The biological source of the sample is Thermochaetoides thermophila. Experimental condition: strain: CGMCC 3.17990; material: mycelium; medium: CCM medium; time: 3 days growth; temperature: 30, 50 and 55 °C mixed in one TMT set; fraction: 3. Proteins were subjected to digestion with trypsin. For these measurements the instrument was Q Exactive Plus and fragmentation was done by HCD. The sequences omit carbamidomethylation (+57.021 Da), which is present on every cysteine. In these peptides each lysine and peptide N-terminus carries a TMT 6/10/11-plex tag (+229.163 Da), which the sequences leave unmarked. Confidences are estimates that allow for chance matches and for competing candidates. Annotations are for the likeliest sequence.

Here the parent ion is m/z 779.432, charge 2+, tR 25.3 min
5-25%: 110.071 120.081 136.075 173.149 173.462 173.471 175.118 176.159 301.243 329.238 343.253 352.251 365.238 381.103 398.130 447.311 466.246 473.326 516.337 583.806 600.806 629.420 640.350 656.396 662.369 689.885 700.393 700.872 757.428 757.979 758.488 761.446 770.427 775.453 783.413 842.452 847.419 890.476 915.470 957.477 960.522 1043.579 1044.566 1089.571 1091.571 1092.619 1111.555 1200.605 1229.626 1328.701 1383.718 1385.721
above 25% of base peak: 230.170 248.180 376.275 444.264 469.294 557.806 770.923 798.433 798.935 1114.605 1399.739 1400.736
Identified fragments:
376.275,y1 +K
447.311,y2 +A
783.413,y5 +ANE[Cation:Na]
1114.605,y8 +AFL
557.806,y8(2+)
1229.626,y9 +D
329.238,b1 +V
444.264,b2 +D
662.369,b4 +AF
775.453,b5 +L
1111.555,b8 +ANE[Cation:Na]
301.243,a1
770.427,p-H2O(2+)
770.923,p-NH3(2+)
120.081,Imm-F
230.170,whole tag
Assignment: VDAFLANEAK, carrying a sodium ion in place of a proton (+21.982 Da) at an undetermined site, fairly confident
Observed mass: 1556.849 Da